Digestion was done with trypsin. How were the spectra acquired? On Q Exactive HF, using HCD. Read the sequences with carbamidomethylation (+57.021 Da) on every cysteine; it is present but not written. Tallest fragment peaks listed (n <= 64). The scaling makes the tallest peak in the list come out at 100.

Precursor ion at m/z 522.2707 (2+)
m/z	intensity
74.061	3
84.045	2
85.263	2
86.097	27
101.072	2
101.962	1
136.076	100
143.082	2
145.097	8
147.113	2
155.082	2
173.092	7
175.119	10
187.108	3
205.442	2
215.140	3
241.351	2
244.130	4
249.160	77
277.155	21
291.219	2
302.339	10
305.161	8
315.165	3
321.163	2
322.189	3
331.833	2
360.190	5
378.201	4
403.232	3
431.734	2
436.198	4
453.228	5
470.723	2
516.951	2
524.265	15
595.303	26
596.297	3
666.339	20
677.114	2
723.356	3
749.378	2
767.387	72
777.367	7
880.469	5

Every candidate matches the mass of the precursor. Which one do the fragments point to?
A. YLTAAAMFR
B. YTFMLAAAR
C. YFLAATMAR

(A)
b and y ions matched to peaks: 10 for A, 2 for B and 2 for C.

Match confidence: 99%
Fragment ions:
136.08  immonium Y
249.16  a2
767.39  y7
86.10  immonium L/I
595.30  y5
277.16  b2
666.34  y6
524.27  y4
175.12  y1
145.10  internal TA-CO
305.16  y2-NH3
173.09  internal TA
453.23  y3
360.19  b3-H2O
880.47  y8
378.20  b3
244.13  internal TAA
436.20  y3-NH3
322.19  y2
215.14  internal LT
74.06  immonium T
315.17  internal TAAA
431.73  y8-H2O²⁺
143.08  internal AA
155.08  internal TA-H2O
749.38  y7-H2O